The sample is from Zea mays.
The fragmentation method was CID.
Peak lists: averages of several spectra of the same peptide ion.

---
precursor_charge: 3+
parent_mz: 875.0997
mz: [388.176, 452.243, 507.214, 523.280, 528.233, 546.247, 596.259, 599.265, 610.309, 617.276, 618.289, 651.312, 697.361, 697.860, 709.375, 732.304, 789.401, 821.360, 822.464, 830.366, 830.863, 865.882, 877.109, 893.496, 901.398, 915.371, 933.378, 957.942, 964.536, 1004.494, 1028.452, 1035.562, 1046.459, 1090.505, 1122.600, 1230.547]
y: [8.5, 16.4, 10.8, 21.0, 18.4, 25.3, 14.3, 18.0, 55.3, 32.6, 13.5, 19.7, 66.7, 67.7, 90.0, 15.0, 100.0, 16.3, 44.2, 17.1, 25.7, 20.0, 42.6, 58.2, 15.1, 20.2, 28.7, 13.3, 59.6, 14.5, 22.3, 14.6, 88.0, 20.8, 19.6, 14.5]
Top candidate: TASQSAAN(deam)SNLPSPSSSAAALVSAFASK
Est. probability: 80%
Competing matches: TASQSAANSN(deam)LPSPSSSAAALVSAFASK 15%
Localization is not certain.
Annotated peaks for the first candidate: 388.176 b4 | 452.243 y4 | 523.280 y5 | 528.233 b6-H2O | 546.247 b6 | 599.265 b7-H2O | 610.309 y6 | 617.276 b7 | 618.289 b7 iso1 | 697.361 y15^2+ | 697.860 y15^2+ iso1 | 709.375 y7 | 732.304 b8 | 789.401 y17^2+ | 822.464 y8 | 893.496 y9 | 915.371 b10-H2O | 933.378 b10 | 964.536 y10 | 1028.452 b11-H2O | 1035.562 y11 | 1046.459 b11 | 1122.600 y12 | 1230.547 b13